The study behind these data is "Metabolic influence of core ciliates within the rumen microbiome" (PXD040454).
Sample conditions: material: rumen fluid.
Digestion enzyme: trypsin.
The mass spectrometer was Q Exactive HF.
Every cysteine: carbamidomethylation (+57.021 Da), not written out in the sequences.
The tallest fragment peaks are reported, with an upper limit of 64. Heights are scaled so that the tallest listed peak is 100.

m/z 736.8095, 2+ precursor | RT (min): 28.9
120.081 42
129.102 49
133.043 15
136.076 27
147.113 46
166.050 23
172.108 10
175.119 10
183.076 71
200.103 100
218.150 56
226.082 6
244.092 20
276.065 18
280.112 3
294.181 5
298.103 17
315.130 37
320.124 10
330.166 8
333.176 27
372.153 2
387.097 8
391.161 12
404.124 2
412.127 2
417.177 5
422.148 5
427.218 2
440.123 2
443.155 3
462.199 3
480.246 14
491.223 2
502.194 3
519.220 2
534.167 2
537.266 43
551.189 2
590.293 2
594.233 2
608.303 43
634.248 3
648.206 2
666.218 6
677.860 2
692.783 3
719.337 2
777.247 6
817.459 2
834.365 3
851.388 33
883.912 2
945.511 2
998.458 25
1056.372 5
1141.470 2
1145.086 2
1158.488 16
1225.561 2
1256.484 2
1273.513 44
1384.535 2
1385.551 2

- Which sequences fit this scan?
  - AQDCFNEAGFDAK (confidence 99%)

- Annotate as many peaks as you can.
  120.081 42 F immonium
129.102 49 y1-H2O
133.043 15 C(cam) immonium
136.076 27 ?
147.113 46 y1
166.050 23 ?
172.108 10 a2
175.119 10 ?
183.076 71 b2-NH3
200.103 100 b2
218.150 56 y2
226.082 6 ?
244.092 20 internal QD
276.065 18 internal DC
280.112 3 ?
294.181 5 ?
298.103 17 b3-NH3
315.130 37 b3
320.124 10 internal GFD
330.166 8 ?
333.176 27 y3
372.153 2 internal NEAG
387.097 8 ?
391.161 12 internal FNE
404.124 2 internal QDC
412.127 2 ?
417.177 5 ?
422.148 5 internal CFN
427.218 2 ?
440.123 2 ?
443.155 3 ?
462.199 3 internal FNEA
480.246 14 y4
491.223 2 y9-NH3++
502.194 3 ?
519.220 2 ?
534.167 2 ?
537.266 43 y5
551.189 2 internal QDCF
590.293 2 y6-H2O
594.233 2 ?
608.303 43 y6
634.248 3 ?
648.206 2 ?
666.218 6 ?
677.860 2 ?
692.783 3 y12-NH3++
719.337 2 y7-H2O
777.247 6 ?
817.459 2 ?
834.365 3 y8-NH3
851.388 33 y8
883.912 2 ?
945.511 2 ?
998.458 25 y9
1056.372 5 ?
1141.470 2 y10-NH3
1145.086 2 ?
1158.488 16 y10
1225.561 2 ?
1256.484 2 y11-NH3
1273.513 44 y11
1384.535 2 y12-NH3
1385.551 2 ?

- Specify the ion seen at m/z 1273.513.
  m/z 1273.513 is assigned as y11, that is, the last 11 residues (DCFNEAGFDAK), charge 1+.